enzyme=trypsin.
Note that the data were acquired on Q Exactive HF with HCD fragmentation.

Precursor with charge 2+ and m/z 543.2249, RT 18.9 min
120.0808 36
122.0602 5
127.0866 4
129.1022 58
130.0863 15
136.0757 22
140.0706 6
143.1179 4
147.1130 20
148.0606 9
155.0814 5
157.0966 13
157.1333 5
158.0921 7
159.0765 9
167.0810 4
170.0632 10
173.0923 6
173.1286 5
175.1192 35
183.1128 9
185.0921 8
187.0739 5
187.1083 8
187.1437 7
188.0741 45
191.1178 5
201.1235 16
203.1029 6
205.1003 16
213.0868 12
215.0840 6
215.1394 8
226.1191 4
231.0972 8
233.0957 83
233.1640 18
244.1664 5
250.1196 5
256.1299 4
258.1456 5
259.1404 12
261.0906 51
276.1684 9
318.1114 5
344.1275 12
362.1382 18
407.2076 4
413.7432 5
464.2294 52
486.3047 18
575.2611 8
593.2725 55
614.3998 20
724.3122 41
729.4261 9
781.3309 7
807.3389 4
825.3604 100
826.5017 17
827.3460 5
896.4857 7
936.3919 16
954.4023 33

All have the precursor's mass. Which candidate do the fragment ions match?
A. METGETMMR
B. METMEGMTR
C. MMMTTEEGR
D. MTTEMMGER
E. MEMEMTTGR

B
Ion matches (b and y): 6 for A, 10 for B, 2 for C, 3 for D and 4 for E.

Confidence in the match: 99%
Peak labels: 825.3604 is y(7), 233.0957 is a(2), 593.2725 is y(5), 464.2294 is y(4), 261.0906 is b(2), 724.3122 is y(6), 175.1192 is y(1), 954.4023 is y(8), 362.1382 is b(3), 936.3919 is y(8)-H2O, 259.1404 is y(2)-NH3, 213.0868 is int. ET-H2O, 344.1275 is b(3)-H2O, 276.1684 is y(2), 231.0972 is int. ET, 575.2611 is y(5)-H2O, 158.0921 is y(1)-NH3, 203.1029 is int. ET-CO, 318.1114 is int. MEG, 407.2076 is y(3)